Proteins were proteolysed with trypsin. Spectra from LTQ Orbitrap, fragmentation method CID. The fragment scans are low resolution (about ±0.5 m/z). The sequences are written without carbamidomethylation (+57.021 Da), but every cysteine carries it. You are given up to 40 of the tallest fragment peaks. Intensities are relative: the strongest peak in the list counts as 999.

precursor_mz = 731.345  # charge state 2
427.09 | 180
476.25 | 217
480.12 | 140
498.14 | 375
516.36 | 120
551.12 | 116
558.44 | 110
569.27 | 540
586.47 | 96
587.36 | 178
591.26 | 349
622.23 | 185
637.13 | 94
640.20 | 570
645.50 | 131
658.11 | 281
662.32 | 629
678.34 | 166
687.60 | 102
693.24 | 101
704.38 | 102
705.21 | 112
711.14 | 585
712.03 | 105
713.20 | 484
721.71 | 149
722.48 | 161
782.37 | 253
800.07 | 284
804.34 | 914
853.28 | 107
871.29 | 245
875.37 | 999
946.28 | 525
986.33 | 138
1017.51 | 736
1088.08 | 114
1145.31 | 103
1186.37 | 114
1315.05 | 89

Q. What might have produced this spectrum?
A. ATGSGAAAAAAADAEEK
Conf.: 0.99
Lower-ranked matches: nothing close

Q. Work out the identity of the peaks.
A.
b6-H2O 427.09
y4 476.25
b7-H2O 498.14
b7 516.36
b8-H2O 569.27
b8 587.36
y5 591.26
b9-H2O 640.20
y15++ 645.50
b9 658.11
y6 662.32
precursor-H2O++ 722.48
b11-H2O 782.37
y8 804.34
b12-H2O 853.28
b12 871.29
y9 875.37
y10 946.28
b13 986.33
y11 1017.51
y13 1145.31
b15 1186.37

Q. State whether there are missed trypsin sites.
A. No.

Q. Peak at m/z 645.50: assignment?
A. It is y15++ at m/z 645.50: the last 15 residues (GSGAAAAAAADAEEK), charge 2+.

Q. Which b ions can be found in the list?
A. b7, b8, b9, b12, b13 and b15.

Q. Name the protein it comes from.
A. SKP1-like protein (OJ1339_F05.112, A3BMD3), residues 2 to 18.